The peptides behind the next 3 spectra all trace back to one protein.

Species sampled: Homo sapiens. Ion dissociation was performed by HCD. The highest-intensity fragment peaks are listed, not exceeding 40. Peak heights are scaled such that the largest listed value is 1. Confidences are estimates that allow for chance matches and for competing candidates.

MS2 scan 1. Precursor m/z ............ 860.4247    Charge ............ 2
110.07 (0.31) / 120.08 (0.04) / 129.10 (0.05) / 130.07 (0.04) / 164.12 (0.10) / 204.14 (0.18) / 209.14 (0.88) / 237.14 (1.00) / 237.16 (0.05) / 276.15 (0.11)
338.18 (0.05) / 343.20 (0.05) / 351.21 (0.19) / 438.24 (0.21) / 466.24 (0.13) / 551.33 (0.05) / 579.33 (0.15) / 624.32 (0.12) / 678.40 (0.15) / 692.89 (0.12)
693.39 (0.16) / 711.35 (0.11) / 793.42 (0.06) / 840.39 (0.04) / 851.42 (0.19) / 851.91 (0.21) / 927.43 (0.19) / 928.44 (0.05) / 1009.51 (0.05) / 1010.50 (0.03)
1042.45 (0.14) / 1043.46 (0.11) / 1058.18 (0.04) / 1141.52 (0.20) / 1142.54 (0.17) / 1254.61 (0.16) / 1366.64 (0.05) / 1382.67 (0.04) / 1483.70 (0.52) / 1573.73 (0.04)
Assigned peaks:
b(2)+	237.14
a(2)+	209.14
y(13)+	1483.70
imm(H)	110.07
parent-NH3++	851.91
y(4)+	438.24
y(10)+	1141.52
y(3)+	351.21
parent-H2O++	851.42
y(8)+	927.43
y(2)+	204.14
y(11)+	1254.61
b(5)+	579.33
b(6)+	678.40
y(9)+	1042.45
b(4)+	466.24
y(5)+	624.32
y(6)+	711.35
b(7)+	793.42
b(3)+	338.18
TQL internal	343.20
y(1)-H2O+	129.10
a(5)+	551.33
b(9)+	1009.51
imm(F)	120.08
y(7)+	840.39
b(14)+	1573.73
y(12)+	1382.67
Assignment: HVTQLVDSESWSFGK
Reliability: 0.99
Competing matches: none found

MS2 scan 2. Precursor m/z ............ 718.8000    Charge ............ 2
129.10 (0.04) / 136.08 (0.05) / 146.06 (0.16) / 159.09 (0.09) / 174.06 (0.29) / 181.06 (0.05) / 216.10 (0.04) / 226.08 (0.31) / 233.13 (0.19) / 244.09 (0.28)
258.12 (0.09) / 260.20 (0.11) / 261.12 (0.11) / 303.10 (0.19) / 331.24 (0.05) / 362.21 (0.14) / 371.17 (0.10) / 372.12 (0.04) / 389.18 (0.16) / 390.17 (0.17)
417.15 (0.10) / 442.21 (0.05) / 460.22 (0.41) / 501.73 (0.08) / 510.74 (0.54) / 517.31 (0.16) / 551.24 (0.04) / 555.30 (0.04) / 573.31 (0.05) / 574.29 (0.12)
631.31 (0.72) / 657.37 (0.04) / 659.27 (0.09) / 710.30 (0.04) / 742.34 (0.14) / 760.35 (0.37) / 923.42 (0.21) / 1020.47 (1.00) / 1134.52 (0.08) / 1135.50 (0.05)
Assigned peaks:
y(9)+	1020.47
y(6)+	631.31
y(9)++	510.74
y(7)+	760.35
EN-H2O internal	226.08
b(1)+	174.06
EN internal	244.09
y(8)+	923.42
PY-CO internal	233.13
b(2)+	303.10
PYE internal	390.17
a(1)+	146.06
y(3)+	362.21
y(7)-H2O+	742.34
y(5)+	574.29
PY internal	261.12
b(3)+	417.15
PYEGPD internal	659.27
y(10)+	1134.52
y(9)-H2O++	501.73
imm(Y)	136.08
SQ internal	216.10
y(1)-H2O+	129.10
parent-NH3++	710.30
Assignment: [Acetyl]-MENPYEGPDSQK
Reliability: 0.90
Competing matches: none found

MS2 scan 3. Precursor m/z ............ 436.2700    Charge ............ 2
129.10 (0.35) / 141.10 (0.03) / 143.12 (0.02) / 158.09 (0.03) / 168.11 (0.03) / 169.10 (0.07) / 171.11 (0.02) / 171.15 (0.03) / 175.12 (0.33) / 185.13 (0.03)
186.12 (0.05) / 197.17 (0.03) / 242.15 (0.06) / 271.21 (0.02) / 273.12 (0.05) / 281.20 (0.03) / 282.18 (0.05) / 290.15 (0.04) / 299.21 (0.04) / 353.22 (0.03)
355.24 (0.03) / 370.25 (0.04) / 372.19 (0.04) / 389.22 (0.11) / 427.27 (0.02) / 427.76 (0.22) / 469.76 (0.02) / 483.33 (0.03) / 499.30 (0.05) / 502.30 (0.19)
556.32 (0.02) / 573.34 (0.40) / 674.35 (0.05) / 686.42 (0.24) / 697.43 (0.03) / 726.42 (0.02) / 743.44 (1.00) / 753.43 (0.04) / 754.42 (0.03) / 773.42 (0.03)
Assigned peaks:
y(7)+	743.44
y(5)+	573.34
y(1)+	175.12
y(6)+	686.42
parent-NH3++	427.76
y(4)+	502.30
y(3)+	389.22
b(2)-NH3+	169.10
GLA internal	242.15
b(3)-NH3+	282.18
y(2)-NH3+	273.12
b(2)+	186.12
b(3)+	299.21
y(3)-NH3+	372.19
b(4)+	370.25
y(2)+	290.15
b(3)-H2O+	281.20
b(4)-NH3+	353.22
LA internal	185.13
GLAL internal	355.24
b(2)-H2O+	168.11
b(7)+	697.43
b(5)+	483.33
y(1)-NH3+	158.09
GL internal	171.11
a(3)+	271.21
y(7)-NH3+	726.42
parent-H2O++	427.27
GL-CO internal	143.12
Assignment: KGLALVDR
Reliability: 0.90
Competing matches: none found

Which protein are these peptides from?
Sister chromatid cohesion protein DCC1 (DSCC1, Q9BVC3).

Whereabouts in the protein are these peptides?
MENPYEGPDSQK (143-154), HVTQLVDSESWSFGK (209-223), KGLALVDR (308-315).

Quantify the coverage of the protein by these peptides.
35 of 393 residues covered (9%).